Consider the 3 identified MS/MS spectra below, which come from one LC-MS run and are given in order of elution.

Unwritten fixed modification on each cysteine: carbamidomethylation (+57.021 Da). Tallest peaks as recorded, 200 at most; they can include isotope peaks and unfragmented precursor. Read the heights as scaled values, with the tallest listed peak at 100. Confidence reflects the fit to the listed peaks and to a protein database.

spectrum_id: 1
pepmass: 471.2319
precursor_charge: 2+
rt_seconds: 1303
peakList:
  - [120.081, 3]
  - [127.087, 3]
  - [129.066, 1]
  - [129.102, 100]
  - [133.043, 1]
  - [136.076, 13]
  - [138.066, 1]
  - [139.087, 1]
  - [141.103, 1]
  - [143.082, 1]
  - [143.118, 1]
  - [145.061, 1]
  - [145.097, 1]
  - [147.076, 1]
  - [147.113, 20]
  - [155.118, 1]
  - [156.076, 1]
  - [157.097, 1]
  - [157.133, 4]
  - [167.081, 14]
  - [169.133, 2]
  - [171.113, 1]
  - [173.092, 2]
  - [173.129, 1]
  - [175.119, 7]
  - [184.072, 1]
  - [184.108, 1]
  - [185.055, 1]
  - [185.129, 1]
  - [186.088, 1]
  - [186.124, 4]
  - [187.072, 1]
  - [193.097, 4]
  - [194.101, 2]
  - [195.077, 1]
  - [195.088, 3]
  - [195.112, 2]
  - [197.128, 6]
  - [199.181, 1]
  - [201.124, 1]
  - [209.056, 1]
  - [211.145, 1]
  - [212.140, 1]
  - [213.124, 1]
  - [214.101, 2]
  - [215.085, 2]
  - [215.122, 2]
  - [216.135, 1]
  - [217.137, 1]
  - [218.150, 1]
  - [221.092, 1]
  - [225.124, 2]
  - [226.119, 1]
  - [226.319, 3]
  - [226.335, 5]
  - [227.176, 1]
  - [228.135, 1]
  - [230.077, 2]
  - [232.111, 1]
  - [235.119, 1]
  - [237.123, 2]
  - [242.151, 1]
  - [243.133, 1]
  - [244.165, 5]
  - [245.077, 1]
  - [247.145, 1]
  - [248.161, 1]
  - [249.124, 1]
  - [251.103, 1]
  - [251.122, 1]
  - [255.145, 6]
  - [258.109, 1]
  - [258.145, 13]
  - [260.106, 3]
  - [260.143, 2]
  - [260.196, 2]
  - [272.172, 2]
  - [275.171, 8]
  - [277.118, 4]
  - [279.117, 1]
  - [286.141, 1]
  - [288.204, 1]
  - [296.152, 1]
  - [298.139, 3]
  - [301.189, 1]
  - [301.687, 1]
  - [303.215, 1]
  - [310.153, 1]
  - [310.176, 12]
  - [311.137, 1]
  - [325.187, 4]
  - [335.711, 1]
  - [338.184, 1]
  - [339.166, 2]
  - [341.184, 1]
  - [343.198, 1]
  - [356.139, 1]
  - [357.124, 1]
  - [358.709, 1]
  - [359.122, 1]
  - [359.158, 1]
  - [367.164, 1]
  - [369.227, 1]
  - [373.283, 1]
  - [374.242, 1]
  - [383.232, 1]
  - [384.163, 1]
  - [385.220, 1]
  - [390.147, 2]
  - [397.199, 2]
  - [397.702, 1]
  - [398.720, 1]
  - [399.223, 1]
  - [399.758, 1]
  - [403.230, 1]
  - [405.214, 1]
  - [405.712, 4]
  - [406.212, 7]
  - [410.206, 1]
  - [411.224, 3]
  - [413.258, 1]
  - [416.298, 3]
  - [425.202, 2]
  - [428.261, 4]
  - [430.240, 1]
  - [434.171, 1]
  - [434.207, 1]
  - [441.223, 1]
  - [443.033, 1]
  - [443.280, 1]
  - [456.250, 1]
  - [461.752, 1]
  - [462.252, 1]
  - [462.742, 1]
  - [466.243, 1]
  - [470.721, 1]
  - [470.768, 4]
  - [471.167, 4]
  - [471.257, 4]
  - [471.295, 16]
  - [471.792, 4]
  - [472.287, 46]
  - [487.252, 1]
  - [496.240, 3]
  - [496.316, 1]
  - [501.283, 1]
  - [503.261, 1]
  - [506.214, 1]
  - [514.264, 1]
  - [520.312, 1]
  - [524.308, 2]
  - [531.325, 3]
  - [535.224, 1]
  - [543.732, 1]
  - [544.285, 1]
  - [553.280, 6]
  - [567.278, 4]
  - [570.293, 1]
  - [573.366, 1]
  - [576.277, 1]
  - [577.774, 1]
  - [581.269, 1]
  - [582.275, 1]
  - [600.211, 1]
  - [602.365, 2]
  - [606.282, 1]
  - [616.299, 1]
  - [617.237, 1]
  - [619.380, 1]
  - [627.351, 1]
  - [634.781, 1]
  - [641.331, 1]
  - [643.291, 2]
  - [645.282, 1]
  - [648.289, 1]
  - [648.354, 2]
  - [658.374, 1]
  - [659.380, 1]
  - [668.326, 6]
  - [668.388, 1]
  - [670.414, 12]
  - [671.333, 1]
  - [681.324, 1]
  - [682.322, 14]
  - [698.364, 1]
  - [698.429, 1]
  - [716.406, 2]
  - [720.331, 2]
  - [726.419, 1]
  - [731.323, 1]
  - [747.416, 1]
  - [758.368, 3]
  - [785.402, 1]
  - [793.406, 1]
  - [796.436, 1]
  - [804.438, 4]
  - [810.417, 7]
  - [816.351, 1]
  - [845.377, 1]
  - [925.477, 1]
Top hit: MKEFMQK
Confidence: 0.99
Runners-up: none found
Elemental formula: C41H68N10O11S2 | Protein's organism: Rattus norvegicus | Stretches of unproven order: none
Fragment annotation: 129.102 y1-H2O, 147.113 y1, 682.322 y5, 258.145 y2-NH3, 275.171 y2, 810.417 y6, 406.212 y3, 553.280 y4, 405.712 y6 2+, 120.081 immonium F, 260.143 b2, 397.199 y6-NH3 2+, 397.702 y6-NH3 2+ isotope, 405.214 internal KEF

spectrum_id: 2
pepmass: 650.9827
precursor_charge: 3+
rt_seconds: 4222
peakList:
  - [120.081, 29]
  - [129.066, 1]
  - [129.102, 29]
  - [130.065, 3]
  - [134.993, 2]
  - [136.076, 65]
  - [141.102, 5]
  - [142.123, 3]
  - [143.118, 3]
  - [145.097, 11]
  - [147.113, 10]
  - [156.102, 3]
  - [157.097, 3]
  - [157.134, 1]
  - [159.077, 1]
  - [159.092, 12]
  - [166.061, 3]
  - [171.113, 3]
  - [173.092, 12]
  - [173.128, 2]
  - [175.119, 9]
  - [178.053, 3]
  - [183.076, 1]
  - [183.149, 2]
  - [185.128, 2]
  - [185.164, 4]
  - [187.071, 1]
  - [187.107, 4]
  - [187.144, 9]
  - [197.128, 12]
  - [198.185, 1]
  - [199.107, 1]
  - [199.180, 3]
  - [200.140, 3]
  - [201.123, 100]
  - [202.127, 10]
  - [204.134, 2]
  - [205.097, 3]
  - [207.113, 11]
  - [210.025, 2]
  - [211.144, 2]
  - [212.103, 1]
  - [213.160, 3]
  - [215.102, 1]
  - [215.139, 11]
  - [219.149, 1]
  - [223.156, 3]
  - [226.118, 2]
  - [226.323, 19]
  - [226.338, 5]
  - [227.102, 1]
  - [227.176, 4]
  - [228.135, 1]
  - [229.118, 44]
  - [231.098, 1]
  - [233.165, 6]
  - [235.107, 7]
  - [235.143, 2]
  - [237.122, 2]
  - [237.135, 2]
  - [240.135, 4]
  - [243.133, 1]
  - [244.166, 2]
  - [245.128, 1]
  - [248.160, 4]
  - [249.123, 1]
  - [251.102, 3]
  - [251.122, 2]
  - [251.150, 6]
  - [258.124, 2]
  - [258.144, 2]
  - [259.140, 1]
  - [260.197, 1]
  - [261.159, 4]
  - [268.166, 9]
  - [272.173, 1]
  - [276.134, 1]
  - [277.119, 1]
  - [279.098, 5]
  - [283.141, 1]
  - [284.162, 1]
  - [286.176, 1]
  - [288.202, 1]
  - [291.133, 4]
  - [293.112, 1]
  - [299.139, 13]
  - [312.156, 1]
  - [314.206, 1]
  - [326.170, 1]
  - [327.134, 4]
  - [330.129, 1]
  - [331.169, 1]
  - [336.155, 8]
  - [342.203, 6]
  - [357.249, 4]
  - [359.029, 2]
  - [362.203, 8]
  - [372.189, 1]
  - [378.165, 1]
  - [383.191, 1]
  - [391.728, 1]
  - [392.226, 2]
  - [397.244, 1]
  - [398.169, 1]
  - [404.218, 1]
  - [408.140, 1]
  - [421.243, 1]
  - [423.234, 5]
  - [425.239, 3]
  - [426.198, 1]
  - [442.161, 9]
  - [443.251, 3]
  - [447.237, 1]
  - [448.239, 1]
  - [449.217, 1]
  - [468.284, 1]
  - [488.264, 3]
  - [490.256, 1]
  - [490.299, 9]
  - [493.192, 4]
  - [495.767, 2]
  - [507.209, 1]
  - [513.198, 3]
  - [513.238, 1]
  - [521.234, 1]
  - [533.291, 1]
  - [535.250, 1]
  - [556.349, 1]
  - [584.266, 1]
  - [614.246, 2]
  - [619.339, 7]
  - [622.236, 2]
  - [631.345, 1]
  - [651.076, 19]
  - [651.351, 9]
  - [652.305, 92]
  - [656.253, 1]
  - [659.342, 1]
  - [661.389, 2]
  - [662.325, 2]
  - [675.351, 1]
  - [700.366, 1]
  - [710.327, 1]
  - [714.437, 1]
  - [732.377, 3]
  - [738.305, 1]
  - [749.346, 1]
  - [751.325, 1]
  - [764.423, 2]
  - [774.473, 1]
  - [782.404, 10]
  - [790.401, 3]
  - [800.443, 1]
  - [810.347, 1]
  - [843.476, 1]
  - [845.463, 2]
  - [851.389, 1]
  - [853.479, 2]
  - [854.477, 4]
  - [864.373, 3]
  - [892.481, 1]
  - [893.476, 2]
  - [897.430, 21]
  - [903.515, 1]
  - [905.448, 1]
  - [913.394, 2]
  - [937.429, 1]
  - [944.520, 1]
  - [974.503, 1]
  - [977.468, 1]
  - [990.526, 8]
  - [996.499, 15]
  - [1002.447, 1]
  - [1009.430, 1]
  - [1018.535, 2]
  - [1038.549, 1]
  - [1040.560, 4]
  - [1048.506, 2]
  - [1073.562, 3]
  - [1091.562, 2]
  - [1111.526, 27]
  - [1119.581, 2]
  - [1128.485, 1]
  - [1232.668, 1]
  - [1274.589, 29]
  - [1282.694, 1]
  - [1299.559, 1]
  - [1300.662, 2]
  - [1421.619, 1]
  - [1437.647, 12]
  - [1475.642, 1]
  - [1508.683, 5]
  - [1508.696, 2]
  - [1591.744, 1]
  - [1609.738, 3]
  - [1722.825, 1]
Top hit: DLLTAYYDVDYEKNTK
Confidence: 0.99
Runners-up: none found
Elemental formula: C88H131N19O31 | Protein's organism: Rattus norvegicus | Stretches of unproven order: D1-L2
Fragment annotation: 201.123 a2, 136.076 immonium Y, 229.118 b2, 1274.589 y10, 129.102 y1-H2O, 1111.526 y9, 897.430 y7, 996.499 y8, 299.139 internal YY-CO, 173.092 y3-NH3 2+, 197.128 internal LT-H2O, 1437.647 y11, 207.113 internal AY-CO, 215.139 internal LT, 782.404 y6, 147.113 y1, 202.127 a2 isotope, 187.144 internal LT-CO, 268.166 internal LTA-H2O, 442.161 internal YYD, 490.299 y4, 336.155 internal TAY, 362.203 y3, 235.107 internal AY, 619.339 y5, 342.203 b3, 279.098 internal YD, 227.176 internal LL, 493.192 internal YDVD, 248.160 y2, 327.134 internal YY, 240.135 internal EK-H2O, 187.107 internal DV-CO, 251.102 internal YD-CO, 425.239 b4-H2O, 199.180 internal LL-CO, 443.251 b4, 1609.738 y13, 513.198 internal AYYD, 1508.696 y12, 258.144 internal EK, 937.429 b8-H2O, 507.209 internal VDYE, 378.165 internal YDV, 449.217 y7 2+, 286.176 internal LTA, 535.250 internal YEKN, 710.327 y11-H2O 2+, 330.129 internal DVD, 398.169 internal AYY, 1722.825 y14, 408.140 internal DYE, 383.191 y6-NH3 2+, 372.189 internal EKN, 215.102 internal DV, 314.206 a3, 659.342 b6-H2O, 293.112 internal YE

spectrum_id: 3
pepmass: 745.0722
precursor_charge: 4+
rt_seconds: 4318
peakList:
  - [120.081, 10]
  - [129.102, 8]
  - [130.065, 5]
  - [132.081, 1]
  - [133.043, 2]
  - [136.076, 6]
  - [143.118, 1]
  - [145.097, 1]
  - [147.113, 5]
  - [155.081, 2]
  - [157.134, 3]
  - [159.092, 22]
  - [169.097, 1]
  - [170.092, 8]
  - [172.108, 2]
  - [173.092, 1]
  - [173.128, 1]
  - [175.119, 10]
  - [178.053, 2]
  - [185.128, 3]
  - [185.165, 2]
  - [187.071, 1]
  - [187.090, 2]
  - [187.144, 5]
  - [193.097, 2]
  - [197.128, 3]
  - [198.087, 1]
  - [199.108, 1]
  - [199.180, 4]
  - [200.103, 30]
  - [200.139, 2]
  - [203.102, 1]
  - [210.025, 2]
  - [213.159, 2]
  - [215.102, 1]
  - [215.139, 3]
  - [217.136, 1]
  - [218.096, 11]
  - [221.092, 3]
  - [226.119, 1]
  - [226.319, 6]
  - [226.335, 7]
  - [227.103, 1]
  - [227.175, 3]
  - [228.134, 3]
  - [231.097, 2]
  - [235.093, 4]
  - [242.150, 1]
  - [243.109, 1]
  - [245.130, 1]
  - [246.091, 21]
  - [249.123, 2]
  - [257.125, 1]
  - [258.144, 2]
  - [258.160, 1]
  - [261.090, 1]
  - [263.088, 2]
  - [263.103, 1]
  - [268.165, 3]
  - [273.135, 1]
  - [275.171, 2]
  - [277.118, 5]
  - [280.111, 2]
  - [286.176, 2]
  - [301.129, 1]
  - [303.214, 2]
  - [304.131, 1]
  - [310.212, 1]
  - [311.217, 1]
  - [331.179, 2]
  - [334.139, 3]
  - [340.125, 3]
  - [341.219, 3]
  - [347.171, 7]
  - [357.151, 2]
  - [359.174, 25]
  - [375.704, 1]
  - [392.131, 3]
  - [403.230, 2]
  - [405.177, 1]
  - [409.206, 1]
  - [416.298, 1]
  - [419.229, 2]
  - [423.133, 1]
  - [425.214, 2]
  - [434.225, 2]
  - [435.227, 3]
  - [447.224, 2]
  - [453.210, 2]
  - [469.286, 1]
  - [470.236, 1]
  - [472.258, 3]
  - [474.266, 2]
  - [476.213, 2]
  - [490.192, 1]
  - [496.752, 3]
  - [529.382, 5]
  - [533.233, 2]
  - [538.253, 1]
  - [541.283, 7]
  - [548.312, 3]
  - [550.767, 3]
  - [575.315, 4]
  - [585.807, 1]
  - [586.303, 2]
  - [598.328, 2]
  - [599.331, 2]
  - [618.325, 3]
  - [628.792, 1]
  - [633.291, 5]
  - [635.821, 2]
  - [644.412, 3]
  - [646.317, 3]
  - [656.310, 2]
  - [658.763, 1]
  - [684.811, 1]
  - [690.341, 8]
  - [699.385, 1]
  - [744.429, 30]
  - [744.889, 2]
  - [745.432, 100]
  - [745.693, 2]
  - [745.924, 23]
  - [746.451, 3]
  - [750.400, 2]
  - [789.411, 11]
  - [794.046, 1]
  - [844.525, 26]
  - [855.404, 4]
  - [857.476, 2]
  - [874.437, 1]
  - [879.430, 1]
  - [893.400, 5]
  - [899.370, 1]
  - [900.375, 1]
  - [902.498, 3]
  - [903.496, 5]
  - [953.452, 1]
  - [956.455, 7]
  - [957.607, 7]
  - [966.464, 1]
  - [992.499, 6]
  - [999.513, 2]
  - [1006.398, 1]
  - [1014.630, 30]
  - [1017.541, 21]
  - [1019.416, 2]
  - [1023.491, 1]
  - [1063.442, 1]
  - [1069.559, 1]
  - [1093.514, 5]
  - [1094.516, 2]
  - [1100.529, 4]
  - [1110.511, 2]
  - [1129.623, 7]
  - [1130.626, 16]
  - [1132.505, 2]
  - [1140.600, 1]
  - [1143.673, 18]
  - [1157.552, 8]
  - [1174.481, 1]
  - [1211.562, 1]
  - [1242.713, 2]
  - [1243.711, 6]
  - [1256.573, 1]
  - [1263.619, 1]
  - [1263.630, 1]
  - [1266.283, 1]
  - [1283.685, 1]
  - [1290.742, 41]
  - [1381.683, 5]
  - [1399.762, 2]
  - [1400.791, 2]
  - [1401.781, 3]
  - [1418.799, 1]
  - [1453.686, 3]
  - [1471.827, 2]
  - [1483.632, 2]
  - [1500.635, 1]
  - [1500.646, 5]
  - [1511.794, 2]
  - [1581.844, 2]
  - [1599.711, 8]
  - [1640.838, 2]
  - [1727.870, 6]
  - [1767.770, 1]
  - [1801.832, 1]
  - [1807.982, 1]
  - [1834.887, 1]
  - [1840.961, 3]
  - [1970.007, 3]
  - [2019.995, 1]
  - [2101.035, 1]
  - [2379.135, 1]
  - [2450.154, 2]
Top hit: QNNICFDNWWVDEYHTQADHSAAR
Confidence: 0.90
Runners-up: none found
Elemental formula: C129H177N39O42S | Stretches of unproven order: Q1-N2, C5-N8, D12-E13, Q17-A18, H20-A23
Fragment annotation: 159.092 immonium W, 120.081 immonium F, 175.119 y1, 1599.711 y14, 956.455 y9, 541.283 y5, 136.076 immonium Y, 893.400 y15 2+, 1093.514 y10, 1500.646 y13, 855.404 y8, 340.125 b3-NH3, 133.043 immonium C(cam), 357.151 b3, 1094.516 y10 isotope, 453.210 b4-NH3, 656.310 y6, 470.236 b4, 243.109 b2, 1174.481 b9-H2O, 628.792 y11 2+, 538.253 y10-H2O 2+, 1767.770 y15-H2O, 1006.398 b8, 1256.573 y11
Another precursor seems to contribute: NMLINIVDTAQQK (2+, m/z 744.40): 147.113 y1, 246.091 b2, 275.171 y2, 359.174 b3, 403.230 y3, 472.258 b4, 474.266 y4, 575.315 y5, 586.303 b5, 690.341 y6, 699.385 b6, 789.411 y7, 902.498 y8, 1129.623 y10

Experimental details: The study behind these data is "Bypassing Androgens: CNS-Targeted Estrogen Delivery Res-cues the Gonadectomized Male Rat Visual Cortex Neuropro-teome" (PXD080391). The sample under study is from Rattus norvegicus. Visual cortex homogenized in 8 M urea, reduced, alkylated, trypsin digested, C18 cleanup; nanoLC on PepMap Neo C18 with Orbitrap Exploris 480, positive mode, DDA (90 min gradient) and DIA (60 min, variable 8 m/z windows). Conditions of this sample: strain: Brown Norway; material: visual cortex. Cleaved with trypsin. Note that the instrument was Orbitrap Exploris 480.